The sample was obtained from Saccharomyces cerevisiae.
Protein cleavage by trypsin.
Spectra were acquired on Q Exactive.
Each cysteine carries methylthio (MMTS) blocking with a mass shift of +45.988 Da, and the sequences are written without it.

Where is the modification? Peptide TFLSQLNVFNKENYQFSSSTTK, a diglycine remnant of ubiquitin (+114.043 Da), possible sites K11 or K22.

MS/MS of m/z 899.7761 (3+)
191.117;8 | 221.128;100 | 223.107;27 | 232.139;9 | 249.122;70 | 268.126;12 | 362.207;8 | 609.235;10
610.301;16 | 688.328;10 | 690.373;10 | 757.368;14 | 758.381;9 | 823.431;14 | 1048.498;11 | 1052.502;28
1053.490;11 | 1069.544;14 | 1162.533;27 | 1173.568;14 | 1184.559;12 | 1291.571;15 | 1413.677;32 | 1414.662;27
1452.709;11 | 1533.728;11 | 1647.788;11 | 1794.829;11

There is a fit between y6 at 610.301, y7 at 757.368 and y11 at 1291.571 and K11, and none between y6 at 610.301, y7 at 757.368 and y11 at 1291.571 and K22. Result: site K11, TFLSQLNVFNK(gg)ENYQFSSSTTK.

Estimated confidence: 0.85
Annotation: 221.128 [a2], 249.122 [b2], 1052.502 [y17-NH3++], 1162.533 [y10], 610.301 [y6], 1291.571 [y11], 757.368 [y7], 1048.498 [y9], 1647.788 [y13], 1794.829 [y14], 1533.728 [y12], 690.373 [b6], 362.207 [b3]